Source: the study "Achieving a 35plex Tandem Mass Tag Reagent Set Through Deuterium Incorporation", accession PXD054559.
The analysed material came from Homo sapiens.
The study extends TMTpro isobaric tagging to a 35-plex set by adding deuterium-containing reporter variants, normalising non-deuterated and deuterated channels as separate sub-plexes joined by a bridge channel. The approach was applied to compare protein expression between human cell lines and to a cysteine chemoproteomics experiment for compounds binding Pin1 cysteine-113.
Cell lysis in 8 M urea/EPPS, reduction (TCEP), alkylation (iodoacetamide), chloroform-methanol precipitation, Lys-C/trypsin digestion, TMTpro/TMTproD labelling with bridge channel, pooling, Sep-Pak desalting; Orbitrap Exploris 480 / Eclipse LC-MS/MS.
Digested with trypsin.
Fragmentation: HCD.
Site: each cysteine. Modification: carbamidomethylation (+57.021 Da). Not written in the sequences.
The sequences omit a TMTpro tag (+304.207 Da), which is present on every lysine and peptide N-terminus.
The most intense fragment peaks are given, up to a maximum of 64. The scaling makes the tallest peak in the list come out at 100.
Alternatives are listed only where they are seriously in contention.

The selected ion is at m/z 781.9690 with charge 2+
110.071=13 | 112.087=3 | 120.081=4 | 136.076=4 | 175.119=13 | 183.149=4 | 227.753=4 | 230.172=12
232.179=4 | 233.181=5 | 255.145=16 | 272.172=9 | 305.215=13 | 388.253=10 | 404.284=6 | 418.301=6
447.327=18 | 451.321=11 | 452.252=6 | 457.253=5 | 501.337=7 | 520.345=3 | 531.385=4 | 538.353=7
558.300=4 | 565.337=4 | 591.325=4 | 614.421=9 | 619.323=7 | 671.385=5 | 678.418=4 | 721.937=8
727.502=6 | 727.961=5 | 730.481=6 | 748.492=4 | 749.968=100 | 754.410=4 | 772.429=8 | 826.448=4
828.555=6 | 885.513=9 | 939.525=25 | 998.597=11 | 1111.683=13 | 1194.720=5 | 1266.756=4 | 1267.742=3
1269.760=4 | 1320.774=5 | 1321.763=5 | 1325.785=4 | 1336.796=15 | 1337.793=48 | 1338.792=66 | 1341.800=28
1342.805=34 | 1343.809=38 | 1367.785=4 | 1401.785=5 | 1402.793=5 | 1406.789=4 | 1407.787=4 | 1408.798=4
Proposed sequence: M(+15.99)ILLTLTGQPR 0.99
Modified residues: oxidation on M1; Elemental formula: C63[13C]7H124N16[15N]2O19S; Monoisotopic mass: 1561.9186 Da; Share of listed intensity explained: 35%; Bonds covered: 9 of 10; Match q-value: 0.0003; Protein's organism: Homo sapiens; Residues whose order the peaks leave open: G8-Q9
What each peak is: imm R-NH3 (112.087) | y1 (175.119) | y2-NH3 (255.145) | y2 (272.172) | intact tag (305.215) | b1 (452.252) | y4 (457.253) | b2-CH4SO (501.337) | y5 (558.300) | b2 (565.337) | b3-CH4SO (614.421) | y6 (671.385) | b3 (678.418) | b4-CH4SO (727.502) | p-CH4SO²⁺ (749.968) | y7 (772.429) | b5-CH4SO (828.555) | y8 (885.513) | y9 (998.597) | y10 (1111.683)